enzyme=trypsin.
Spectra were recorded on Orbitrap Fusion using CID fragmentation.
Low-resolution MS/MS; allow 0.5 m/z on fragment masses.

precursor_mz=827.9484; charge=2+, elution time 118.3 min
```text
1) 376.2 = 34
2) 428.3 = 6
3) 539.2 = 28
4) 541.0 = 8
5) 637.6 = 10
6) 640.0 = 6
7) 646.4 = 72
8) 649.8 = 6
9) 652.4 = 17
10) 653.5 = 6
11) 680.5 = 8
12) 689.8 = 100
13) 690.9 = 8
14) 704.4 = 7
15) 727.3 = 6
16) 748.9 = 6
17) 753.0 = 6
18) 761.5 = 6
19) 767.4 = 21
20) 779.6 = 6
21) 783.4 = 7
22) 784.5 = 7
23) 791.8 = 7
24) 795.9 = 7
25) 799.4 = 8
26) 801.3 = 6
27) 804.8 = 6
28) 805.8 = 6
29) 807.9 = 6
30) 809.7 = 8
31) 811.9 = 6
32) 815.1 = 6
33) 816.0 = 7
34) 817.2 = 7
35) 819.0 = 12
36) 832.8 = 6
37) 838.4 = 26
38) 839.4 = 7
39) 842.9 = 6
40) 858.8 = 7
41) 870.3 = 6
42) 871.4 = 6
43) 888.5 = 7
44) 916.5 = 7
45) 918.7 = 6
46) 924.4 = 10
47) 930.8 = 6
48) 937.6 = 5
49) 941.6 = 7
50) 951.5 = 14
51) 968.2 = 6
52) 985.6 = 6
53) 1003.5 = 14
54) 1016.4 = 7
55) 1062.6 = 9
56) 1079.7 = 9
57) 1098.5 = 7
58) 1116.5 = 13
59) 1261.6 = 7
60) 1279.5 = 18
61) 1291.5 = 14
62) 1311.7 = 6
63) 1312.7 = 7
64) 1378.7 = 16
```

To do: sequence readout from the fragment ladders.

The precursor sits at m/z 827.9484 with charge 2+, so the neutral mass is 1653.882 Da.

The y series goes from the C-terminus, and its starting value is water plus a proton (19.018):
y1 376.2: +357.2 = K(+229.16)
y2 539.2: +163.0 = Y
y3 652.4: +113.2 = L/I
y4 767.4: +115.0 = D
y5 838.4: +71.0 = A
y6 951.5: +113.1 = L/I
y7 1079.7: +128.2 = Q
y9 1291.5: +211.8 = possibly D + P, or L/I + V
y10 1378.7: +87.2 = S
From: last y ion; to: whole peptide (MH+); difference: 276.2 = possibly E + F, or E + M(+15.99), or L/I + Y

Reading from the N-terminal end, the b series starts at a proton (1.007):
b 704.4: +703.4 = a gap of unknown composition
b 888.5: +184.1 = possibly A + L/I, or P + S
b 1003.5: +115.0 = D
b 1116.5: +113.0 = L/I
b 1279.5: +163.0 = Y
Whole peptide (MH+, less water) minus the last b ion: 357.4 = K(+229.16)

Result: [276.2]S[211.8]QLADLYK[TMT6plex], incomplete where a mass is shown. I and L are not distinguished.

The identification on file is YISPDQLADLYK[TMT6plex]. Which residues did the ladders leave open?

276.2: YI, 276.147 by calculation
211.8: PD, 212.080 by calculation
The whole peptide comes to 1653.882 Da, against 1653.882 measured.

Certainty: secure, 99%
Fragment ions: 376.2 y1, 539.2 y2, 646.4 y9^2, 652.4 y3, 653.5 y3 iso1, 689.8 y10^2, 704.4 b6, 767.4 y4, 799.4 b7-18, 819.0 precursor-18^2, 838.4 y5, 839.4 y5 iso1, 870.3 b8-18, 888.5 b8, 951.5 y6, 985.6 b9-18, 1003.5 b9, 1062.6 y7-17, 1079.7 y7, 1098.5 b10-18, 1116.5 b10, 1261.6 b11-18, 1279.5 b11, 1291.5 y9, 1378.7 y10